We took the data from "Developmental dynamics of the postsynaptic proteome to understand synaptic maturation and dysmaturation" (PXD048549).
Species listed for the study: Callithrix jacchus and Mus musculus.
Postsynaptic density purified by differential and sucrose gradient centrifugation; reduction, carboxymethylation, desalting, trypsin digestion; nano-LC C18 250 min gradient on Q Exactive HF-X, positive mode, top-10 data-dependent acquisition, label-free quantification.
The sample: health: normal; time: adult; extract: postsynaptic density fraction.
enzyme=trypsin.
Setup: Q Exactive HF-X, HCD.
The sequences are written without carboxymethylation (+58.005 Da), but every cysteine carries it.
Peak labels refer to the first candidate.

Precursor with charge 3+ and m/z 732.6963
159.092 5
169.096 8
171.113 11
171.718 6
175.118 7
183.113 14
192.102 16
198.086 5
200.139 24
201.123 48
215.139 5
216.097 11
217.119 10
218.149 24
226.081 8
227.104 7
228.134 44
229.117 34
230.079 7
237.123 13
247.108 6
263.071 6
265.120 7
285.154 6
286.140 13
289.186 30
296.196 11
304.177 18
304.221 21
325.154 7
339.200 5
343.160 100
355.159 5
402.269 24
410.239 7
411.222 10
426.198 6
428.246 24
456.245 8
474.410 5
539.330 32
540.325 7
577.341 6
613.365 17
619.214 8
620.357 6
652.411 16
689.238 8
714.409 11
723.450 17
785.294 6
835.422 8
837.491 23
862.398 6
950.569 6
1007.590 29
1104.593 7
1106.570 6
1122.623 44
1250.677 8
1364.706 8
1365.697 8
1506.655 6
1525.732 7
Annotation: {"218.149": "y2", "289.186": "y3", "402.269": "y4", "539.330": "y5", "652.411": "y6", "723.450": "y7", "837.491": "y8", "950.569": "y9", "1007.590": "y10", "1122.623": "y11", "1250.677": "y12", "1525.732": "y14", "228.134": "b3", "343.160": "b4", "456.245": "b5", "201.123": "y2-NH3", "862.398": "y16-NH3 2+", "325.154": "b4-H2O", "200.139": "a3", "428.246": "a5", "171.113": "int. GI", "198.086": "int. NT-H2O", "216.097": "int. NT", "229.117": "int. ID", "263.071": "int. TC", "285.154": "int. GLN", "286.140": "int. GID"}
Possible peptides:
  GGIDINTCNQN[+0.9840]GLNALHLAAK - 99%
Theoretical neutral mass: 2195.0641 Da
Error: +1.4 ppm
Cleavages seen: 15 of 20